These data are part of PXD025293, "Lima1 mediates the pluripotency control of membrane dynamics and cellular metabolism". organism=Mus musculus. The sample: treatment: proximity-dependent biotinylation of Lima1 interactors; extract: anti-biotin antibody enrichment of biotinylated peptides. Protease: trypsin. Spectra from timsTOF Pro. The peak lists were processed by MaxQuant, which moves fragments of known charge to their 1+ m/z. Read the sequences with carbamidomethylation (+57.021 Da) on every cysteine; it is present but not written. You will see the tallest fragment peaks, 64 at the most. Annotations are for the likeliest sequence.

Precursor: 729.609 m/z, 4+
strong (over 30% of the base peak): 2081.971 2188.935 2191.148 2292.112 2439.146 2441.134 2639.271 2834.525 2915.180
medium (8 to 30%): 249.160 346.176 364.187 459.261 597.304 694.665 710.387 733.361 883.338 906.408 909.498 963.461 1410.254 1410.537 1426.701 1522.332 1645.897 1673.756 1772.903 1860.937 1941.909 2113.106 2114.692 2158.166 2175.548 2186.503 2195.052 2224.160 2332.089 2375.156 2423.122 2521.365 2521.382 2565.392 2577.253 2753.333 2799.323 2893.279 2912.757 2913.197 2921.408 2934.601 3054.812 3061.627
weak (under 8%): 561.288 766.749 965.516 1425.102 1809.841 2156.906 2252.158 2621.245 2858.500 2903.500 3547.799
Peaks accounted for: 597.304 = y4 | 1673.756 = y13 | 2081.971 = y17 | 694.665 = y17+++ | 2195.052 = y18 +L | 2292.112 = y19 +P | 2439.146 = y20 +M[Oxidation] | 2639.271 = y22 +SI | 364.187 = b3 +YLS | 2375.156 = y20-CH4SO | 2621.245 = y22-H2O | 346.176 = b3-H2O | 459.261 = b4-H2O | 249.160 = a2
Matches:
- YLSIM[Oxidation]PLGTIHCIFHSTGHHYTWK (high)
Modified residues: oxidation on M5; Elemental formula: C135H195N35O34S2; Calculated mass: 2914.4047 Da; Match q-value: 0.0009; Source protein: Oxysterol-binding protein 1 (Osbp, Q3B7Z2); Protein positions: 551-574; Measured neutral mass: 2914.407 Da; Residues whose order the peaks leave open: Y1-L2, G8-H11, C12-H20, Y21-K24